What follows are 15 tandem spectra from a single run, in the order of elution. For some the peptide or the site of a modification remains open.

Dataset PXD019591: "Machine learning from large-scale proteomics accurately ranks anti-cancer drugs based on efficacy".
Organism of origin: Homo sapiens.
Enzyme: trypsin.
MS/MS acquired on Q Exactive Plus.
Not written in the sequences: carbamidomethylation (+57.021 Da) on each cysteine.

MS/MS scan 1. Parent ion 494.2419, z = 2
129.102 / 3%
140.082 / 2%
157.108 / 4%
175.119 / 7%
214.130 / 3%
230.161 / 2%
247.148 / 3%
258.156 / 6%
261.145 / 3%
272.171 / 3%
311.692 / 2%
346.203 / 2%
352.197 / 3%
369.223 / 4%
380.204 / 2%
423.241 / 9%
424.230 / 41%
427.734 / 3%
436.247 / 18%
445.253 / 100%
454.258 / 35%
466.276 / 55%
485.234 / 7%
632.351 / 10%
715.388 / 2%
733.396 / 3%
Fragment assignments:
* 175.119 = y1
* 272.171 = y2
* 369.223 = y3
* 466.276 = y4
* 258.156 = b2
* 157.108 = y1-H2O
* 352.197 = y3-NH3
* 632.351 = y6-H3PO4
* 733.396 = y7-H3PO4
* 424.230 = b4-H3PO4
* 261.145 = b5-H3PO4²⁺
* 715.388 = b7-H3PO4
* 230.161 = a2
* 445.253 = precursor-H3PO4²⁺
* 485.234 = precursor-H2O²⁺
Best candidate: RTPS(ph)PPPR
Chance of being right: 99%
Other contenders: -
Mods: phosphorylation on S4; Calculated mass: 986.4699 Da; Precursor mass error: -0.6 ppm; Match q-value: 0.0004; Protein match: Serine/arginine repetitive matrix protein 1 (SRRM1, Q8IYB3); Taxon: Homo sapiens

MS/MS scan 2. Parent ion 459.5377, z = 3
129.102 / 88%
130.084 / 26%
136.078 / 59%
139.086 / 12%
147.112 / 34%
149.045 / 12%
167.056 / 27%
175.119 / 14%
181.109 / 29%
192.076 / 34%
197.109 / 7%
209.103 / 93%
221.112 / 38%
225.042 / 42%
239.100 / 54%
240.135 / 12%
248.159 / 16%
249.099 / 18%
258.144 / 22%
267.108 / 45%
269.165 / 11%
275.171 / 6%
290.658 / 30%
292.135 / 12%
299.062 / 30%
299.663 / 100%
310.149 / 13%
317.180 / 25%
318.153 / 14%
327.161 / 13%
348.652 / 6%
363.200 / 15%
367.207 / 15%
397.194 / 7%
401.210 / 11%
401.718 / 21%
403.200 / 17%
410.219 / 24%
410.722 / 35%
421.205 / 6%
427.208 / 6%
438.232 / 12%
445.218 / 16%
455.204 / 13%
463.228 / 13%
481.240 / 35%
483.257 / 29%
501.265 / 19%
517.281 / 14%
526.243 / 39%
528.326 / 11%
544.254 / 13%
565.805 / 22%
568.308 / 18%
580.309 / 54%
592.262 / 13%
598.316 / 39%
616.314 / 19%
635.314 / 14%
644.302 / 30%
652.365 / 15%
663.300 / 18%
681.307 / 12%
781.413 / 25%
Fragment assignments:
* 147.112 = y1
* 248.159 = y2
* 348.652 = y6²⁺
* 209.103 = b2
* 310.149 = b3
* 544.254 = b5
* 681.307 = b6
* 129.102 = y1-H2O
* 130.084 = y1-NH3
* 317.180 = y3-H2O
* 501.265 = y5-H3PO4
* 598.316 = y6-H3PO4
* 299.663 = y6-H3PO4²⁺
* 526.243 = b5-H2O
* 663.300 = b6-H2O
* 181.109 = a2
Best candidate: AHTFSHPPS(ph)STK
Chance of being right: 50%
Other contenders: AHTFSHPPSS(ph)TK (45%)
These differ only in where the modification sits.
Protein match: TBC1 domain family member 4 (TBC1D4, O60343); Taxon: Homo sapiens

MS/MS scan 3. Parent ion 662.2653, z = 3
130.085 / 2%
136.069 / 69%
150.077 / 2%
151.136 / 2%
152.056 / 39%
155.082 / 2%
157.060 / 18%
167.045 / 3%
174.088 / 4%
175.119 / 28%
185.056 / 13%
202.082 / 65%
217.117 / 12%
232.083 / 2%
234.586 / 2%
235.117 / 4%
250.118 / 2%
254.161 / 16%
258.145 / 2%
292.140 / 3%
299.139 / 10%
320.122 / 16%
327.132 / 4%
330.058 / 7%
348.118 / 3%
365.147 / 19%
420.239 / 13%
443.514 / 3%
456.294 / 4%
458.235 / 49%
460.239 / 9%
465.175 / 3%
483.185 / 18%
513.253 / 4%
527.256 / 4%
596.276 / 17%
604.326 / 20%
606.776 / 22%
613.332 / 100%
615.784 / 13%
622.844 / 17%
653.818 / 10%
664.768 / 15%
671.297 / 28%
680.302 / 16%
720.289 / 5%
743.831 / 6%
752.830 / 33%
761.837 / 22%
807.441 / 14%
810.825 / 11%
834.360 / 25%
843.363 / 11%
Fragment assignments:
* 175.119 = y1
* 458.235 = y4
* 664.768 = y12²⁺
* 810.825 = y14²⁺
* 202.082 = b2
* 365.147 = b3
* 527.256 = y5-H3PO4
* 615.784 = y12-H3PO4²⁺
* 680.302 = y13-H3PO4²⁺
* 720.289 = y13-H2O²⁺
* 761.837 = y14-H3PO4²⁺
* 843.363 = y15-H3PO4²⁺
* 185.056 = b2-NH3
* 348.118 = b3-NH3
* 174.088 = a2
* 292.140 = internal GPH
Best candidate: SNYYEGPHTSHSS(ph)PADR
Chance of being right: 85%
Other contenders: another sequence or form (15%)
Mods: phosphorylation on S13; Calculated mass: 1983.7748 Da; Precursor mass error: -0.4 ppm; Protein match: Isoform 3 of NTF2-related export protein 2 (NXT2, Q9NPJ8-3); Taxon: Homo sapiens

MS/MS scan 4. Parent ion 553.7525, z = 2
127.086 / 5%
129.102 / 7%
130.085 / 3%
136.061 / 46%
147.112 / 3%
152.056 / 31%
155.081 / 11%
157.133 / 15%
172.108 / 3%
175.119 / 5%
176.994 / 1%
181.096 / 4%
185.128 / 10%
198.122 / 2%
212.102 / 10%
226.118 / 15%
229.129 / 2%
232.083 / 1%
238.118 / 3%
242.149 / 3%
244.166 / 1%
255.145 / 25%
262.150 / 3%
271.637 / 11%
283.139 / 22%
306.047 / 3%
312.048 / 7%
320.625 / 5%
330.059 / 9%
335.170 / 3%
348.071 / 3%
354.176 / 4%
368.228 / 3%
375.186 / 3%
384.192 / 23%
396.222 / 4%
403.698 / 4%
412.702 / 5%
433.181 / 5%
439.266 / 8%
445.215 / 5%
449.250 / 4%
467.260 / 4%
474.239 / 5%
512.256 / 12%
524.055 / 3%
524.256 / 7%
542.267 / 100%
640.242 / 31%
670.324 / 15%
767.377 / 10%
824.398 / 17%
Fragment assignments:
* 175.119 = y1
* 262.150 = y2
* 640.242 = y6
* 320.625 = y6²⁺
* 433.181 = y9²⁺
* 185.128 = b2
* 242.149 = b3
* 396.222 = b5
* 467.260 = b6
* 445.215 = y5-H3PO4
* 542.267 = y6-H3PO4
* 271.637 = y6-H3PO4²⁺
* 670.324 = y8-H3PO4
* 767.377 = y9-H3PO4
* 384.192 = y9-H3PO4²⁺
* 824.398 = y10-H3PO4
* 412.702 = y10-H3PO4²⁺
* 449.250 = b6-H2O
* 157.133 = a2
* 368.228 = a5
* 439.266 = a6
* 127.086 = internal GP-CO
* 155.081 = internal GP
* 212.102 = internal GPG
* 226.118 = internal PGA
* 283.139 = internal GPGA
Best candidate: ALGPGAPGGS(ph)SR
Chance of being right: 85%
Other contenders: ALGPGAPGGSS(ph)R (10%)
These differ only in where the modification sits.
Mods: phosphorylation on S10; Calculated mass: 1105.4917 Da; Precursor mass error: -1.2 ppm; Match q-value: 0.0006; Protein match: Immunoglobulin lambda-like polypeptide 1 (IGLL1, P15814); Taxon: Homo sapiens

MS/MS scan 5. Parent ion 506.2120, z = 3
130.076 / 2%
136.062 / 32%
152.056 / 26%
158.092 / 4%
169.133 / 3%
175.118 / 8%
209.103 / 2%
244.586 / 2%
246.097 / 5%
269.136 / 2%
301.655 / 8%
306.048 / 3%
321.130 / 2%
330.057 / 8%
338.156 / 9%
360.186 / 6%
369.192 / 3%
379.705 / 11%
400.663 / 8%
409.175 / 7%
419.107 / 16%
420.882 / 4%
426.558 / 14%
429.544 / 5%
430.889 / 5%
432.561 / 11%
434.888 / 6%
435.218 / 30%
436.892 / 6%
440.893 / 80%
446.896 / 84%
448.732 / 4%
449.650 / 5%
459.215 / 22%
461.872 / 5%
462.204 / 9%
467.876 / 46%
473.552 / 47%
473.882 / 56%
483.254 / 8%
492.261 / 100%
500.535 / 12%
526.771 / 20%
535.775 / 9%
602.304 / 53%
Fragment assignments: no assignments
Best candidate: no reliable match

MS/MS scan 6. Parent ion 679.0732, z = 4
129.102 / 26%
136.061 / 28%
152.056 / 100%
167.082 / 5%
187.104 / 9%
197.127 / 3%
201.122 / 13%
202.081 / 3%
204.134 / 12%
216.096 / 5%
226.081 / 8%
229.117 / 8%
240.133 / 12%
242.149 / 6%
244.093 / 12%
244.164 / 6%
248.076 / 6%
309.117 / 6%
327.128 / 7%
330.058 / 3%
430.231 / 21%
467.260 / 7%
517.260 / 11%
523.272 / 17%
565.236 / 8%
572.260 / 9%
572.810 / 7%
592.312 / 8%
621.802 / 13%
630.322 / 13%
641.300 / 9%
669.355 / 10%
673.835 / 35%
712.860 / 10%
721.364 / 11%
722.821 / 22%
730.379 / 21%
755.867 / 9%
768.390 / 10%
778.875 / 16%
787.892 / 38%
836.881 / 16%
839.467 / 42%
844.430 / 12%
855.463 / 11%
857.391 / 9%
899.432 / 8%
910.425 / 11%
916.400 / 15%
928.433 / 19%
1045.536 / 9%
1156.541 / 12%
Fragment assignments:
* 204.134 = y2
* 430.231 = y4
* 517.260 = y5
* 839.467 = y8
* 572.260 = y10²⁺
* 621.802 = y11²⁺
* 722.821 = y13²⁺
* 836.881 = y15²⁺
* 857.391 = b9
* 928.433 = b10
* 1156.541 = b12
* 129.102 = y1-H2O
* 187.104 = y2-NH3
* 1045.536 = y10-H3PO4
* 523.272 = y10-H3PO4²⁺
* 572.810 = y11-H3PO4²⁺
* 630.322 = y12-H3PO4²⁺
* 673.835 = y13-H3PO4²⁺
* 730.379 = y14-H3PO4²⁺
* 787.892 = y15-H3PO4²⁺
* 844.430 = y16-H3PO4²⁺
* 240.133 = b2-H2O
* 910.425 = b10-H2O
* 201.122 = internal LS
* 226.081 = internal GEG-H2O
* 229.117 = internal LD
* 242.149 = internal GAL
* 244.093 = internal GEG
Best candidate: EKGPTTGEGALDLSDVHS(ph)PPKSPEGK
Chance of being right: 90%
Other contenders: -
Mods: phosphorylation on S18; Calculated mass: 2712.2644 Da; Precursor mass error: -0.2 ppm; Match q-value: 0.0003; Protein match: Centrosomal protein 43 (CEP43, O95684); Taxon: Homo sapiens

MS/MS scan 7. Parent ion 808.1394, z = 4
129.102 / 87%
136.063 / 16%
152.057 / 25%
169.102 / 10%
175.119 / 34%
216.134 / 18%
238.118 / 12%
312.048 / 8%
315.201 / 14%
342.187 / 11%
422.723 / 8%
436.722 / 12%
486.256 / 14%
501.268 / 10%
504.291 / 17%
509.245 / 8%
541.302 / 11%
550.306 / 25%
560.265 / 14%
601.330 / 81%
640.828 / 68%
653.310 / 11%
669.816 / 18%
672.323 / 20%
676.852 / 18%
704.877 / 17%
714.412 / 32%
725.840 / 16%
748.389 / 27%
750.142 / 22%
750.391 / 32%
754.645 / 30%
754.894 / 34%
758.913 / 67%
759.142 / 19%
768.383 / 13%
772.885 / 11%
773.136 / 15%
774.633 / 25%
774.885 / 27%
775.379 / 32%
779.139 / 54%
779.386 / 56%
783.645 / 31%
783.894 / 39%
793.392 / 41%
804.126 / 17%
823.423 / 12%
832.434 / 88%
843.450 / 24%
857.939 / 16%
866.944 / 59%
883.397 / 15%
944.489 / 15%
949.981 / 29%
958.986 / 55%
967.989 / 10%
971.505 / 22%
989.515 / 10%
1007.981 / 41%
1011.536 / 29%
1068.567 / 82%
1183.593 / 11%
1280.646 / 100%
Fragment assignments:
* 175.119 = y1
* 601.330 = y5
* 714.412 = y6
* 843.450 = y7
* 1011.536 = y9
* 1068.567 = y10
* 1183.593 = y11
* 1280.646 = y12
* 640.828 = y12²⁺
* 704.877 = y13²⁺
* 748.389 = y14²⁺
* 832.434 = y16²⁺
* 1007.981 = y19²⁺
* 672.323 = y19³⁺
* 342.187 = b3
* 823.423 = y16-H2O²⁺
* 866.944 = y17-H3PO4²⁺
* 958.986 = y19-H3PO4²⁺
* 509.245 = b5-NH3
* 793.392 = b8-H3PO4
* 989.515 = b10-H3PO4
* 783.645 = precursor-H3PO4⁴⁺
* 216.134 = internal SK
* 783.894 = precursor-H3PO4⁴⁺ M+1
Best candidate: QGRPSPTS(ph)PVKPSS(ph)PASKPDGPAELPLTDR
Chance of being right: 65%
Other contenders: QGRPS(ph)PTSPVKPSS(ph)PASKPDGPAELPLTDR (20%); QGRPSPT(ph)SPVKPSS(ph)PASKPDGPAELPLTDR (10%)
These differ only in where the modification sits.
Protein match: Rap guanine nucleotide exchange factor 1 (RAPGEF1, Q13905); Taxon: Homo sapiens

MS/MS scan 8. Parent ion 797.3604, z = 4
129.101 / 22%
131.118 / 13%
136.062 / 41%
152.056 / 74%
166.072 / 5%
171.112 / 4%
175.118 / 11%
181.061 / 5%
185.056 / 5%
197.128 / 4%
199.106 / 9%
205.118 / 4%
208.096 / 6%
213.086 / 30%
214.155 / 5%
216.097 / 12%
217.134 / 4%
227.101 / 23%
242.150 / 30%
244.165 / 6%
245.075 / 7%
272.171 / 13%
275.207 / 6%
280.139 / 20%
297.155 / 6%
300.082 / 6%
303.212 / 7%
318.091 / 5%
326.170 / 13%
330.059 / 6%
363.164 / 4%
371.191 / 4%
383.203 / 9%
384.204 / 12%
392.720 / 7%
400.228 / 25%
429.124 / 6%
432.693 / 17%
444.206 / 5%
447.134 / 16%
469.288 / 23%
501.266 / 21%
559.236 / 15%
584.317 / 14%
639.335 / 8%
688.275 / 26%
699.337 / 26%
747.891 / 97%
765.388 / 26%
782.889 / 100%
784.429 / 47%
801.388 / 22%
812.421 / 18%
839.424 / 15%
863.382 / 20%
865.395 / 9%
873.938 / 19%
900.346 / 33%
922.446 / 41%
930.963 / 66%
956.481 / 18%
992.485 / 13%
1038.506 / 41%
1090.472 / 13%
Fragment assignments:
* 275.207 = y2
* 469.288 = y4
* 584.317 = y5
* 699.337 = y6
* 812.421 = y7
* 639.335 = y11²⁺
* 782.889 = y14²⁺
* 839.424 = y15²⁺
* 242.150 = b2
* 444.206 = b4
* 559.236 = b5
* 688.275 = b6
* 900.346 = b8
* 129.101 = y1-H2O
* 873.938 = y16-H3PO4²⁺
* 930.963 = y17-H3PO4²⁺
* 1038.506 = y19-H3PO4²⁺
* 214.155 = a2
* 300.082 = internal DSD-H2O
* 318.091 = internal DSD
* 326.170 = internal PDL
* 447.134 = internal DSDE
Best candidate: IQDSDEPDLSQNS(ph)ITGEHSQLLDDGHKK
Chance of being right: 95%
Other contenders: -
Mods: phosphorylation on S13; Calculated mass: 3185.4150 Da; Precursor mass error: -0.8 ppm; Protein match: Isoform 2 of Solute carrier family 12 member 6 (SLC12A6, Q9UHW9-2); Taxon: Homo sapiens

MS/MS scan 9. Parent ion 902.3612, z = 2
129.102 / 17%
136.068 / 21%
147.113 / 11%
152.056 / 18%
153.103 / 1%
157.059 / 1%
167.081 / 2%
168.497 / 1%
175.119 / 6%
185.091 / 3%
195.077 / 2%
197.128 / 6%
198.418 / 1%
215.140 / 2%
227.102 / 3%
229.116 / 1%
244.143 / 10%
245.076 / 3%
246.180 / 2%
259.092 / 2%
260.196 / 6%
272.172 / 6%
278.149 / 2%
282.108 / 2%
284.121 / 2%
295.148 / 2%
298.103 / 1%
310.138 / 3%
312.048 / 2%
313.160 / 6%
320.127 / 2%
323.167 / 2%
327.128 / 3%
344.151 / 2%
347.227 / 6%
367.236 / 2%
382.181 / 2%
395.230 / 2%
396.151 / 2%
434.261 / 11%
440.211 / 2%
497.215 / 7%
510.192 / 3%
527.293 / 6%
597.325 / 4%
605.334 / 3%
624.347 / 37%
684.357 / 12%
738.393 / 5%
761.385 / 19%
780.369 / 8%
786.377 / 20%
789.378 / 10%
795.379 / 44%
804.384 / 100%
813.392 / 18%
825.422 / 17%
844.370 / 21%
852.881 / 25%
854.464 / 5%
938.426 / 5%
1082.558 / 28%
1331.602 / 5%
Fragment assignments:
* 147.113 = y1
* 260.196 = y2
* 347.227 = y3
* 434.261 = y4
* 597.325 = y5
* 684.357 = y6
* 854.464 = y8
* 244.143 = b2
* 129.102 = y1-H2O
* 313.160 = b3-H3PO4
Best candidate: RSS(ph)S(ph)DEQGLSYSSLK
Chance of being right: 75%
Other contenders: RS(ph)SS(ph)DEQGLSYSSLK (15%)
These differ only in where the modification sits.
Protein match: Interleukin-1 receptor accessory protein (IL1RAP, Q9NPH3); Taxon: Homo sapiens

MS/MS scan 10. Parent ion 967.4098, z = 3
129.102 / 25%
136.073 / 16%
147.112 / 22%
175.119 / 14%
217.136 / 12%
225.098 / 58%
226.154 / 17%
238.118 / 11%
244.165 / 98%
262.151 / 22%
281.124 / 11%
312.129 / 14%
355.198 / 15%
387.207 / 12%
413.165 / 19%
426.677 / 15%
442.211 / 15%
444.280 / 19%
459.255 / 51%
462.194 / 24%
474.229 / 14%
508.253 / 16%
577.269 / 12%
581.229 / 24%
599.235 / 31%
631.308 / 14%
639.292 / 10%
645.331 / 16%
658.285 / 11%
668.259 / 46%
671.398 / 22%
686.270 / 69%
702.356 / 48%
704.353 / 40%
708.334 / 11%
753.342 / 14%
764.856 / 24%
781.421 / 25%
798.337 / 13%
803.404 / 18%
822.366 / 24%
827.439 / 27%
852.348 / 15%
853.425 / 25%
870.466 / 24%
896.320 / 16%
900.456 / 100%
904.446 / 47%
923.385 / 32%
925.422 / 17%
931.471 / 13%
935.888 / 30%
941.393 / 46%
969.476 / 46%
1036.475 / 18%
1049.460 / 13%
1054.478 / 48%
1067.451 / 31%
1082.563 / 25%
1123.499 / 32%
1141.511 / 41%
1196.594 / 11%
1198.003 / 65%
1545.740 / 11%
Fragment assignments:
* 147.112 = y1
* 244.165 = y2
* 459.255 = y4
* 645.331 = y5
* 702.356 = y6
* 803.404 = y7
* 900.456 = y8
* 1067.451 = y9
* 753.342 = y13²⁺
* 225.098 = b2
* 312.129 = b3
* 599.235 = b6
* 686.270 = b7
* 941.393 = b10
* 1054.478 = b11
* 1141.511 = b12
* 129.102 = y1-H2O
* 226.154 = y2-H2O
* 355.198 = y3-NH3
* 969.476 = y9-H3PO4
* 1082.563 = y10-H3PO4
* 1196.594 = y11-H3PO4
* 704.353 = y13-H3PO4²⁺
* 581.229 = b6-H2O
* 668.259 = b7-H2O
* 852.348 = b9-H2O
* 426.677 = b9-H2O²⁺
* 923.385 = b10-H2O
* 462.194 = b10-H2O²⁺
* 1036.475 = b11-H2O
* 1123.499 = b12-H2O
Best candidate: SHSESASPSALSSS(ph)PNNLS(ph)PTGWSQPK
Chance of being right: 85%
Other contenders: SHSESASPSALSS(ph)SPNNLS(ph)PTGWSQPK (10%)
These differ only in where the modification sits.
Mods: phosphorylation on S14 and phosphorylation on S19; Calculated mass: 2899.2063 Da; Precursor mass error: +0.4 ppm; Protein match: RAF proto-oncogene serine/threonine-protein kinase (RAF1, P04049); Taxon: Homo sapiens

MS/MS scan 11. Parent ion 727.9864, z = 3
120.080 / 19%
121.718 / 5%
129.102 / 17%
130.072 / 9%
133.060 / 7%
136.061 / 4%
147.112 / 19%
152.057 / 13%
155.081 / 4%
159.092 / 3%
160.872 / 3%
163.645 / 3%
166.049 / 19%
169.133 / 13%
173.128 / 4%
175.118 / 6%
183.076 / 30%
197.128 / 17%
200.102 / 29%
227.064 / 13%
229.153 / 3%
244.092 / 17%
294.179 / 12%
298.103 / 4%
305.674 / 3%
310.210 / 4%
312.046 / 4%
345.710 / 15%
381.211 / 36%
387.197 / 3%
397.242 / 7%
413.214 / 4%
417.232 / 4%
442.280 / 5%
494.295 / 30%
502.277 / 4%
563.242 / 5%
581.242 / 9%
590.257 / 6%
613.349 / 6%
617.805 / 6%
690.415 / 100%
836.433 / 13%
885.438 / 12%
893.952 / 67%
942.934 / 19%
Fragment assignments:
* 147.112 = y1
* 294.179 = y2
* 381.211 = y3
* 494.295 = y4
* 690.415 = y6
* 345.710 = y6²⁺
* 200.102 = b2
* 129.102 = y1-H2O
* 942.934 = y17-H3PO4²⁺
* 183.076 = b2-NH3
* 298.103 = b3-NH3
* 169.133 = internal VP-CO
* 197.128 = internal VP
* 244.092 = internal QD
* 310.210 = internal PVI
* 397.242 = internal PVIS
* 120.080 = imm. F
Best candidate: AQDT(ph)ISRGSDDS(ph)VPVISFK
Chance of being right: 20%
Other contenders: AQDTISRGS(ph)DDS(ph)VPVISFK (15%); AQDTIS(ph)RGSDDS(ph)VPVISFK (15%); AQDT(ph)ISRGS(ph)DDSVPVISFK (15%); another sequence or form (35%)
These differ only in where the modification sits.

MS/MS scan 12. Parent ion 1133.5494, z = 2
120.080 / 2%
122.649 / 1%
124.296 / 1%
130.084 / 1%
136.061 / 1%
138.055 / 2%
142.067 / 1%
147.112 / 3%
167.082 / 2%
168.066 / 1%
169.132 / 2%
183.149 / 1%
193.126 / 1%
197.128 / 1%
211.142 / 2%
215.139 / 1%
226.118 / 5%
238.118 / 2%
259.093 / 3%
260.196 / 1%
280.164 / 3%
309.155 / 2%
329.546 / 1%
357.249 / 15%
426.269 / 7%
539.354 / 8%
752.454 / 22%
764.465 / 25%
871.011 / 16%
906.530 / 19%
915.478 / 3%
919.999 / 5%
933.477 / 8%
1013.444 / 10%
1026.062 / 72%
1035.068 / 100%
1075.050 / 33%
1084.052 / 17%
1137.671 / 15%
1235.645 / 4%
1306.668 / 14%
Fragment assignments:
* 147.112 = y1
* 260.196 = y2
* 357.249 = y3
* 1235.645 = y10
* 259.093 = b2
* 130.084 = y1-NH3
* 426.269 = y4-H3PO4
* 539.354 = y5-H3PO4
* 764.465 = y7-H3PO4
* 1137.671 = y10-H3PO4
* 752.454 = y13-H3PO4²⁺
* 919.999 = y16-H3PO4²⁺
* 933.477 = b9-H3PO4
* 1013.444 = b9-H2O
* 1306.668 = b12-H3PO4
Best candidate: EEAPAS(ph)PLRPLYPQIS(ph)PLK
Chance of being right: 99%
Other contenders: -
Mods: phosphorylation on S6 and phosphorylation on S16; Calculated mass: 2265.0848 Da; Precursor mass error: -0.2 ppm; Protein match: Forkhead box protein K1 (FOXK1, P85037); Taxon: Homo sapiens

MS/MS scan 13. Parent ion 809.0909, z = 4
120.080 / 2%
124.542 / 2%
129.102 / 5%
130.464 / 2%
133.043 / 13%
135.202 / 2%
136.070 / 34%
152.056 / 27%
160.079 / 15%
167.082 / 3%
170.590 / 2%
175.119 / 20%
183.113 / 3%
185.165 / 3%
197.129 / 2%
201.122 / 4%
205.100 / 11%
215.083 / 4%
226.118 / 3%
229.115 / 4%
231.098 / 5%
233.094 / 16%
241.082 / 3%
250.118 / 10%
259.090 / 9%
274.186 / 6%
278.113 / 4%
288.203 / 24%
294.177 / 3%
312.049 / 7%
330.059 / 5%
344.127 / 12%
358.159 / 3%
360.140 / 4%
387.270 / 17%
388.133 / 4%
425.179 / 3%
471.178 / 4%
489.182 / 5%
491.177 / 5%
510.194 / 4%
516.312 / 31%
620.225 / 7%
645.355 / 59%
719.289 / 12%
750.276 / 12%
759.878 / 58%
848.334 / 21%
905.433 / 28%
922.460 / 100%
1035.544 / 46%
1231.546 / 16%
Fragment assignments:
* 175.119 = y1
* 274.186 = y2
* 387.270 = y3
* 516.312 = y4
* 645.355 = y5
* 922.460 = y7
* 1035.544 = y8
* 233.094 = b2
* 491.177 = b4
* 620.225 = b5
* 719.289 = b6
* 848.334 = b7
* 905.433 = y7-NH3
* 215.083 = b2-H2O
* 344.127 = b3-H2O
* 205.100 = a2
* 231.098 = internal TE
* 241.082 = internal EE-H2O
* 250.118 = internal NY-CO
* 259.090 = internal EE
* 278.113 = internal NY
* 358.159 = internal EEV
* 360.140 = internal TEE
* 388.133 = internal EEE
* 489.182 = internal TEEE
* 133.043 = imm. C(cam)
Best candidate: MTEEEVEMLVAGHEDS(ph)NGCINYEELVR
Chance of being right: 90%
Other contenders: -
Mods: phosphorylation on S16; Calculated mass: 3232.3400 Da; Precursor mass error: -1.7 ppm; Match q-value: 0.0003; Protein match: Isoform Smooth muscle of Myosin light polypeptide 6 (MYL6, P60660-2); Taxon: Homo sapiens

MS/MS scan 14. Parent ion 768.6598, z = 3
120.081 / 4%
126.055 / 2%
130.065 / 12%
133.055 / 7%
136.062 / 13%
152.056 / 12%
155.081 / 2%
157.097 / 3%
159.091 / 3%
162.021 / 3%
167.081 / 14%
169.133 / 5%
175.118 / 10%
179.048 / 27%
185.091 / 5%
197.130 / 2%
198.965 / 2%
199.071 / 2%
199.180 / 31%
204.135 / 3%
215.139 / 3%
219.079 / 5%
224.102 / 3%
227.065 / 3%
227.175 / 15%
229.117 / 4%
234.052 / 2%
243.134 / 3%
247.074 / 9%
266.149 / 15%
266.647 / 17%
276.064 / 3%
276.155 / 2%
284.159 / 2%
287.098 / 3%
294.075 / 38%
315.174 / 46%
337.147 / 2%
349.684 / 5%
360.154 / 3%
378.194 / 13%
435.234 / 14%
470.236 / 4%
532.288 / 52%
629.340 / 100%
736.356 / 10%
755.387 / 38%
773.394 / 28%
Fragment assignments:
* 175.118 = y1
* 435.234 = y3
* 532.288 = y4
* 266.647 = y4²⁺
* 629.340 = y5
* 315.174 = y5²⁺
* 227.175 = b2
* 349.684 = y6-H3PO4²⁺
* 755.387 = y7-H3PO4
* 378.194 = y7-H3PO4²⁺
* 199.180 = a2
* 159.091 = imm. W
Best candidate: LLPS(ph)VWSESEDGAGS(ph)PPPYR
Chance of being right: 45%
Other contenders: LLPSVWS(ph)ESEDGAGS(ph)PPPYR (25%); LLPSVWSES(ph)EDGAGS(ph)PPPYR (20%)
These differ only in where the modification sits.
Protein match: Methyl-CpG-binding domain protein 1 (MBD1, Q9UIS9); Taxon: Homo sapiens

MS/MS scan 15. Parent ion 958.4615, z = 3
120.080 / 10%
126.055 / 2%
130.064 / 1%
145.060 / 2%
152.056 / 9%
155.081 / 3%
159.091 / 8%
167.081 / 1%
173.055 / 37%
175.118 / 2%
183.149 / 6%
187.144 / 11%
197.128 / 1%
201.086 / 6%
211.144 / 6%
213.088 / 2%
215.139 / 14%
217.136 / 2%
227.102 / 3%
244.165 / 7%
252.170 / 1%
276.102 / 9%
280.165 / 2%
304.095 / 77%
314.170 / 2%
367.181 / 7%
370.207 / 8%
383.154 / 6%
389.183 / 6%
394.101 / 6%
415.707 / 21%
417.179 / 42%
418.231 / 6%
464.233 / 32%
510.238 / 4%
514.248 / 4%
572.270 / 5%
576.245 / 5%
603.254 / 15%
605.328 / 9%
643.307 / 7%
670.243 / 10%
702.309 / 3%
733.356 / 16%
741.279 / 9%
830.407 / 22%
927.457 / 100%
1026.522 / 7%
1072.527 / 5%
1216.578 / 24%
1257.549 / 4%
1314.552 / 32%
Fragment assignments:
* 418.231 = y4
* 733.356 = y7
* 367.181 = y7²⁺
* 830.407 = y8
* 415.707 = y8²⁺
* 927.457 = y9
* 464.233 = y9²⁺
* 1026.522 = y10
* 201.086 = b2
* 514.248 = b5
* 383.154 = b4-H2O
* 276.102 = internal SMG
* 314.170 = internal EAL
* 389.183 = internal SMGL
* 394.101 = internal PES(ph)
* 510.238 = internal PPPMS
Best candidate: EAEALLQSMGLTPES(ph)PIVPPPMSPSSK
Chance of being right: 50%
Other contenders: EAEALLQSMGLT(ph)PESPIVPPPMSPSSK (35%); EAEALLQS(ph)MGLTPESPIVPPPMSPSSK (5%)
These differ only in where the modification sits.
Protein match: Isoform 2B of Cytoplasmic dynein 1 intermediate chain 2 (DYNC1I2, Q13409-2); Taxon: Homo sapiens